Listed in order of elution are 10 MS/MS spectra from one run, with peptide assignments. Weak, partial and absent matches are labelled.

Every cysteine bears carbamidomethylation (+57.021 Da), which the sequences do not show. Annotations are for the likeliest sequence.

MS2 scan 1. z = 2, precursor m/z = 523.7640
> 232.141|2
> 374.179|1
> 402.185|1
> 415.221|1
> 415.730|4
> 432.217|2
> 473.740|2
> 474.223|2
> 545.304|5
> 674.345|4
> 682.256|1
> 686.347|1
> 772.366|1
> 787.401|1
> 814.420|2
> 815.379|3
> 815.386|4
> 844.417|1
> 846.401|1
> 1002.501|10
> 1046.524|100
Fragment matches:
232.141 y2
432.217 y4
545.304 y5
674.345 y6
415.730 y7^2
686.347 b6
815.386 b7
1046.524 parent
Best candidate: TDREIAEGR
Estimated confidence: fairly high
Chemical formula: C41H71N15O17 | Taxon: Caulobacter vibrioides | Measured neutral mass: 1045.513 Da

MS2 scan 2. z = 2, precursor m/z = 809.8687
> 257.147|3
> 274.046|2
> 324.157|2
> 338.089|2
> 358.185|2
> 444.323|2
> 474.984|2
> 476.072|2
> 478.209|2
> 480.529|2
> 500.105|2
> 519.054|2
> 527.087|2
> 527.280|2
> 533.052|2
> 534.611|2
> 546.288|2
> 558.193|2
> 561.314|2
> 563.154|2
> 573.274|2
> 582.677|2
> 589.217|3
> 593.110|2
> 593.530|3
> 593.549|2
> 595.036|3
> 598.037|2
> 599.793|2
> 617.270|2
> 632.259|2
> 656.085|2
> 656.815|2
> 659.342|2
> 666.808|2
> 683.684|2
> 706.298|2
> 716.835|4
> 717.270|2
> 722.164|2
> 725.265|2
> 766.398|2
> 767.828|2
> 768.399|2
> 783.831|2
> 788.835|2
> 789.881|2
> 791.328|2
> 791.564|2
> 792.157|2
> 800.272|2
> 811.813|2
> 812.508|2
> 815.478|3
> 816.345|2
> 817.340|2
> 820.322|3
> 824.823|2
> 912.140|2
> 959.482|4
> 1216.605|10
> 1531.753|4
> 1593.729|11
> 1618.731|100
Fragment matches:
659.342 y6
959.482 y9
573.274 y11^2
1216.605 y12
716.835 y14^2
589.217 b6
717.270 b8
599.793 y12-H2O^2
1618.731 parent
Best candidate: GETN(+0.98)ADAGDKANDAIR
Estimated confidence: low
Measured neutral mass: 1617.723 Da

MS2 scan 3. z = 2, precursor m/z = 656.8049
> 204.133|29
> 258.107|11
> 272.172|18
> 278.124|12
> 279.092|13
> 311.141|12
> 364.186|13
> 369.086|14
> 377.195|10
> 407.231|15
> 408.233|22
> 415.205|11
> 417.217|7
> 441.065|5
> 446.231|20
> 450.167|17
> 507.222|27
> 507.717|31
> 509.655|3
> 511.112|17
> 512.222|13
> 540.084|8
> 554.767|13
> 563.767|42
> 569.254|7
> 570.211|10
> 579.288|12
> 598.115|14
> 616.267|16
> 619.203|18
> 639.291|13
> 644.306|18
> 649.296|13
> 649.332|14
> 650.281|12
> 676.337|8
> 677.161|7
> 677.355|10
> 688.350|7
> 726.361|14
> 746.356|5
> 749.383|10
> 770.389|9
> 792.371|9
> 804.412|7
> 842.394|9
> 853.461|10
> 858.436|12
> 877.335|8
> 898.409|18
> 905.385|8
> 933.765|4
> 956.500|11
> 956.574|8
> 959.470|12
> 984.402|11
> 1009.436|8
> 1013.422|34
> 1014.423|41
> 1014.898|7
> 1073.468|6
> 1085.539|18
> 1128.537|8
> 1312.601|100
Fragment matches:
726.361 y6
898.409 y8
1013.422 y9
507.222 y9^2
563.767 y10^2
415.205 b3
554.767 y10-H2O^2
570.211 b5-NH3
272.172 a2
1312.601 parent
1014.423 y9+i
Best candidate: WLN(+0.98)GDQTHQGR
Estimated confidence: low
Measured neutral mass: 1311.595 Da

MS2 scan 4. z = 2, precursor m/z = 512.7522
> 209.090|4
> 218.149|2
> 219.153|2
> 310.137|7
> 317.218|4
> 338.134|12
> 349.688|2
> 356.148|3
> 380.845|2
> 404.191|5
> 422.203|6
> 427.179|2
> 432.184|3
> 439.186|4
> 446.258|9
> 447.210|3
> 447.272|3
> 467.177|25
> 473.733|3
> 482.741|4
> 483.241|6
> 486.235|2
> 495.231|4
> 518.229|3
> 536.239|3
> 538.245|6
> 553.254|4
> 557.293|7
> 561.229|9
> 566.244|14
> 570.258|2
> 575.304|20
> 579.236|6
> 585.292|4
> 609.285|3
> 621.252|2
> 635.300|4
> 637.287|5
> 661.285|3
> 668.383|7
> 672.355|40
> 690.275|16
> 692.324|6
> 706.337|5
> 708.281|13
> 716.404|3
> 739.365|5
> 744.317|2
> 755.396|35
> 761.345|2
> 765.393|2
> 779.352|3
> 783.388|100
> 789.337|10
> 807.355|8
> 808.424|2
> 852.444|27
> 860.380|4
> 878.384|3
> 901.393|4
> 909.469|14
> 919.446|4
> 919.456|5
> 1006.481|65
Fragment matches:
218.149 y2
317.218 y3
446.258 y4
575.304 y5
672.355 y6
755.396 y7
852.444 y8
909.469 y9
579.236 b6
708.281 b7
807.355 b8
878.384 b9
557.293 y5-H2O
432.184 b5-H2O
561.229 b6-H2O
690.275 b7-H2O
789.337 b8-H2O
860.380 b9-H2O
779.352 a8
310.137 int(T(-18.01)PE)
635.300 int(PT(-18.01)PEEV)
Best candidate: DGPT(-18.01)PEEVAK
Estimated confidence: fairly high
Chemical formula: C44H69N11O17 | Taxon: Caulobacter vibrioides | Measured neutral mass: 1023.490 Da

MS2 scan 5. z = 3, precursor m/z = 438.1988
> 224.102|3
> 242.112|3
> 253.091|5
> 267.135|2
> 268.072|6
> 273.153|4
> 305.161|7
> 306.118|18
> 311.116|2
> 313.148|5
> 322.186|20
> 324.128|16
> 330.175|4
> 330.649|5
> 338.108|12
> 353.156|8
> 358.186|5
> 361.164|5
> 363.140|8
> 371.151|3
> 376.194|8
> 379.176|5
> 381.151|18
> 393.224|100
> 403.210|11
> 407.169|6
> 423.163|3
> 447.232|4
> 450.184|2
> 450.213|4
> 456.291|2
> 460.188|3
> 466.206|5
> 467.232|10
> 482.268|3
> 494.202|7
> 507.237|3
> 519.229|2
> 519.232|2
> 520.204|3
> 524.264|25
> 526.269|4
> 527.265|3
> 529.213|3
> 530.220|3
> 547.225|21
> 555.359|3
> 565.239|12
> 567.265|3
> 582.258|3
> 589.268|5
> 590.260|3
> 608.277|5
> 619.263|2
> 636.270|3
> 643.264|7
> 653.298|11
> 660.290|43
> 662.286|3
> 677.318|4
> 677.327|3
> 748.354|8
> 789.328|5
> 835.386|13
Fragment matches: none
Best candidate: no confident match
Measured neutral mass: 1311.575 Da

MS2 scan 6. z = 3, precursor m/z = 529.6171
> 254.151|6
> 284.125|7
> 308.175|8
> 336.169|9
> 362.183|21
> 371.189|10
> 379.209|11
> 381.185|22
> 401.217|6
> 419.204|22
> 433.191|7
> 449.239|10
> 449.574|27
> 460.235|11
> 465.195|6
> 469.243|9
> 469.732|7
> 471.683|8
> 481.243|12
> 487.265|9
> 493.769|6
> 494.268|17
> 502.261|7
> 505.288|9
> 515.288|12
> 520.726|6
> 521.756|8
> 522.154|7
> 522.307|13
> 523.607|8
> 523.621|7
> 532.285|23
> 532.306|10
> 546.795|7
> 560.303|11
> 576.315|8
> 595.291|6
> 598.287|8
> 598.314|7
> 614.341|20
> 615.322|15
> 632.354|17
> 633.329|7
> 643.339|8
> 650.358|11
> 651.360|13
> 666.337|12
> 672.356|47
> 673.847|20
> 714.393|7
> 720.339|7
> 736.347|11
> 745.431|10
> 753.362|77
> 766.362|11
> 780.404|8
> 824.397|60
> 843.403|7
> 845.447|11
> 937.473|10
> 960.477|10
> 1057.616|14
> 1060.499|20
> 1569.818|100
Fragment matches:
381.185 y4
666.337 y6
753.362 y7
824.397 y8
937.473 y9
469.243 y9^2
576.315 y11^2
449.239 y13^3
379.209 b3
650.358 b6
736.347 y7-NH3
460.235 y9-H2O^2
362.183 b3-NH3
419.204 b4-NH3
532.285 b5-NH3
632.354 b6-H2O
633.329 b6-NH3
745.431 b7-H2O
672.356 b13-NH3^2
523.621 parent-H2O^3
Best candidate: QLHGLTIASERPGHA
Estimated confidence: high
Chemical formula: C68H111N23O21 | Taxon: Caulobacter vibrioides | Measured neutral mass: 1585.829 Da

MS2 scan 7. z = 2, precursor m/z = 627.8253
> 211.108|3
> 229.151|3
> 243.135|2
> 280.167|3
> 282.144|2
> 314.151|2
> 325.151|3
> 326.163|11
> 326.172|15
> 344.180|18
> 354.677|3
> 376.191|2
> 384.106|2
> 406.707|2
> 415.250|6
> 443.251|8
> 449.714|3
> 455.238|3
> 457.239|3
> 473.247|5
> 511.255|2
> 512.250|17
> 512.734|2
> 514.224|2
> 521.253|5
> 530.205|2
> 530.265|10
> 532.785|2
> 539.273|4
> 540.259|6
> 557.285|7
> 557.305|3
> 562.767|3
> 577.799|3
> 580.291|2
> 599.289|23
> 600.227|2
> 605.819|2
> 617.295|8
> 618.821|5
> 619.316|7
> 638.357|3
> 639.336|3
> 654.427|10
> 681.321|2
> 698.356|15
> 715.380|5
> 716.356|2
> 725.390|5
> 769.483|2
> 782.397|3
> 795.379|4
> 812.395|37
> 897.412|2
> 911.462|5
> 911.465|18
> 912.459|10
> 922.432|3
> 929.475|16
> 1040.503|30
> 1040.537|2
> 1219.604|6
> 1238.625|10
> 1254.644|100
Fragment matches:
376.191 y4
473.247 y5
530.265 y6
599.289 y7
698.356 y8
812.395 y9
406.707 y9^2
911.465 y10
1040.503 y11
344.180 b3
443.251 b4
557.285 b5
725.390 b7
782.397 b8
455.238 y5-H2O
512.250 y6-H2O
681.321 y8-NH3
795.379 y9-NH3
326.172 b3-H2O
539.273 b5-H2O
540.259 b5-NH3
638.357 b6-H2O
639.336 b6-NH3
415.250 a4
618.821 parent-H2O^2
619.316 parent-NH3^2
1254.644 parent
243.135 int(LE)
Best candidate: TLEVNVS(-18.01)GPGSGR
Estimated confidence: fairly high
Chemical formula: C52H87N17O19 | Taxon: Caulobacter vibrioides | Measured neutral mass: 1253.636 Da

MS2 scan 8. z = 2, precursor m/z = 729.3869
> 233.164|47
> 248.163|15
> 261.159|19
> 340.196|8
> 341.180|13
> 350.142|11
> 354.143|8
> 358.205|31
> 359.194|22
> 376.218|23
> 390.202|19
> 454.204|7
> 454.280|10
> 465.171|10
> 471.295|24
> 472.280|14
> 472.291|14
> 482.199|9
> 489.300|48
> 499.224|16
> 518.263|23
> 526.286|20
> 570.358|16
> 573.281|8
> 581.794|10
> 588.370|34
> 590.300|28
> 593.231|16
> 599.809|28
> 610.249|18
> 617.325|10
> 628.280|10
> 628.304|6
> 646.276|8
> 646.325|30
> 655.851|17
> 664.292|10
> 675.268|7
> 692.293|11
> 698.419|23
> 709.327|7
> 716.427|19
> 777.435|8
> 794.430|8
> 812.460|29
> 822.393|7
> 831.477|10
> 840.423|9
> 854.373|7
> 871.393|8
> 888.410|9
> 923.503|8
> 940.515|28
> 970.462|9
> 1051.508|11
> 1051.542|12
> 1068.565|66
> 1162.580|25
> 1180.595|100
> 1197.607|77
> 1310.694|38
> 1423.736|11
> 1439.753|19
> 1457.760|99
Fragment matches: none
Best candidate: no peptide assigned
Measured neutral mass: 1456.759 Da

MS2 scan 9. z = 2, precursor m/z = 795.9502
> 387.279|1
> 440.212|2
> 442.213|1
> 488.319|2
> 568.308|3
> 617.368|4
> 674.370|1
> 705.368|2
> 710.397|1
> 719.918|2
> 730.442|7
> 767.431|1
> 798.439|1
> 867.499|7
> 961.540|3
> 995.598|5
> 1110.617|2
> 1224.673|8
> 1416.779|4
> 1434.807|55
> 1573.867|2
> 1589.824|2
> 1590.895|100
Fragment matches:
387.279 y3
488.319 y4
617.368 y5
730.442 y6
867.499 y7
995.598 y8
1110.617 y9
1224.673 y10
1434.807 y12
767.431 y13^2
1416.779 b13
1590.895 parent
440.212 int(PIND)
568.308 int(PINDK)
705.368 int(PINDKH)
Best candidate: GVPINDKHIETIVR
Estimated confidence: high
Chemical formula: C70H119N21O21 | Taxon: Caulobacter vibrioides | Measured neutral mass: 1589.886 Da

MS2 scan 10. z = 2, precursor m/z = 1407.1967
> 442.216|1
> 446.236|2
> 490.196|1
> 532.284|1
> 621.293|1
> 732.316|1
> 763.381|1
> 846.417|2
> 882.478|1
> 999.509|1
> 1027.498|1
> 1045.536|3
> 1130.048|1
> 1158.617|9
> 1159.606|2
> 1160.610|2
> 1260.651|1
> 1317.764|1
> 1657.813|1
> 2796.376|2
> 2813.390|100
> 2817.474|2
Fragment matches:
446.236 y4
490.196 b4
732.316 b6
1045.536 b9
1158.617 b10
621.293 y13-NH3^2
1027.498 b9-H2O
Best candidate: YNPDIEITVITPAQVDQAVN(+0.98)GGAGVDR
Estimated confidence: low
Close rivals: YNPDIEITVITPAQ(+0.98)VDQAVNGGAGVDR (very low); YNPDIEITVITPAQVDQ(+0.98)AVNGGAGVDR (very low)
The peaks do not settle the modification site.
Measured neutral mass: 2812.379 Da

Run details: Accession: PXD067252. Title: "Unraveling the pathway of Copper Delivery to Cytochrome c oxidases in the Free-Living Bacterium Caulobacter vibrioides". Taxonomy: Caulobacter vibrioides NA1000. Washed cell pellets lysed by pressure disruption with 0.01% SDS; FASP with DTT/iodoacetamide and overnight trypsin digestion; nanoElute C18 25 cm nano-LC coupled to timsTOF Pro, DDA-PASEF, Mascot search. Sample conditions: strain: NA1000; material: whole cells. Protein cleavage by trypsin. Instrument | timsTOF Pro.